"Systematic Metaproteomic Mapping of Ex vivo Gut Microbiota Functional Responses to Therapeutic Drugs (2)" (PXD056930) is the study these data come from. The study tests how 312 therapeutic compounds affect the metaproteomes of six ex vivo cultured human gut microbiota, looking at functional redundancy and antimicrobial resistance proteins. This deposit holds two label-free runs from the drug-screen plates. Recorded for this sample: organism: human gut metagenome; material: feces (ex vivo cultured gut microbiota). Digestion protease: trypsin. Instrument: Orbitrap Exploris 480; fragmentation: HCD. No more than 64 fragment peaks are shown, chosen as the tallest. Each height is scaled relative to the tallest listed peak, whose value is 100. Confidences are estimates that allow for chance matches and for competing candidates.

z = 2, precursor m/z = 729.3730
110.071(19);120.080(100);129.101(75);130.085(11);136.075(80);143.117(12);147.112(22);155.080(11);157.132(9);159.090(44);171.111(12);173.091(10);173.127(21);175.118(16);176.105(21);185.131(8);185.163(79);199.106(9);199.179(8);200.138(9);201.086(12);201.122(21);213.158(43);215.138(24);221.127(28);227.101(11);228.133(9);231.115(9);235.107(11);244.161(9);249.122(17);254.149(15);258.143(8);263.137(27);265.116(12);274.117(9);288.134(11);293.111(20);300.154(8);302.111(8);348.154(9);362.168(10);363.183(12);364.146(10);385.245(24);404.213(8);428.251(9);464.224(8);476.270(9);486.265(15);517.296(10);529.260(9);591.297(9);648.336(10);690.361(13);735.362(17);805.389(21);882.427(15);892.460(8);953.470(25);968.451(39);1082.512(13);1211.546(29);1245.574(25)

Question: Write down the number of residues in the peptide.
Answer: It has 12 residues.

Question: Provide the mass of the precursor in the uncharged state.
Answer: Using (m/z − 1.00728) × 2, the mass is 1456.731 Da.

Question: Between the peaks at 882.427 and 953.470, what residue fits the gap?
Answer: The difference is 71.043, which corresponds to alanine (A), residue mass 71.037.

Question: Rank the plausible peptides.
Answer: IVYEAFSMIQEK
Probability: 0.99

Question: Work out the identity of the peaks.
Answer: immonium F at 120.08 | y1-H2O at 129.10 | y1-NH3 at 130.09 | immonium Y at 136.08 | y1 at 147.11 | a2 at 185.16 | b2 at 213.16 | y2-H2O at 258.14 | int EAF at 348.15 | int YEA at 364.15 | y3 at 404.21 | y4 at 517.30 | y5 at 648.34 | y6 at 735.36 | y7 at 882.43 | y8 at 953.47 | y9 at 1082.51 | y10 at 1245.57
Probable second peptide in the scan: FTGWYDVDLSEK (2+, m/z 730.34): b2 at 249.12 | y3 at 363.18 | y4 at 476.27 | y5 at 591.30 | y6 at 690.36 | y7 at 805.39 | y8 at 968.45 | y10 at 1211.55